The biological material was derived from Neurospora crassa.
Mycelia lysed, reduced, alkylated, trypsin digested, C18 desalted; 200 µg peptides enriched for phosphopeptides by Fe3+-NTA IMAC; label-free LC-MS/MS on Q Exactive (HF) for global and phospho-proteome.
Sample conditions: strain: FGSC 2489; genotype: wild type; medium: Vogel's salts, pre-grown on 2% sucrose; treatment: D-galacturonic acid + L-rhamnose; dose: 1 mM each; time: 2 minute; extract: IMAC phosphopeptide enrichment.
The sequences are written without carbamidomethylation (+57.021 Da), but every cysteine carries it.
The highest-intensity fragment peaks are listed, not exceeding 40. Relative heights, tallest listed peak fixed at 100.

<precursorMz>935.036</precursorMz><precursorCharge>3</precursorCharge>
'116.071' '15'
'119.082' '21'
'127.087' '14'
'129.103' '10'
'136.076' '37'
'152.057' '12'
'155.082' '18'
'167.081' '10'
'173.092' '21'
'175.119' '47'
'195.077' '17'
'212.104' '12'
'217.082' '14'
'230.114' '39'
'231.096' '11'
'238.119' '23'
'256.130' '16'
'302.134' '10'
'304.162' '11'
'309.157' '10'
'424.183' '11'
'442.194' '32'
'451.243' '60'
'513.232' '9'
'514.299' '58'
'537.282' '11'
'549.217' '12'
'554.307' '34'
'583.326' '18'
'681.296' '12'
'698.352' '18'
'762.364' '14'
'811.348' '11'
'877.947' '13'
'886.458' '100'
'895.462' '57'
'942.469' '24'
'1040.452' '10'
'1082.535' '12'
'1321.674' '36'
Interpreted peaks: -
Hits: none found
Neutral mass: 2802.086 Da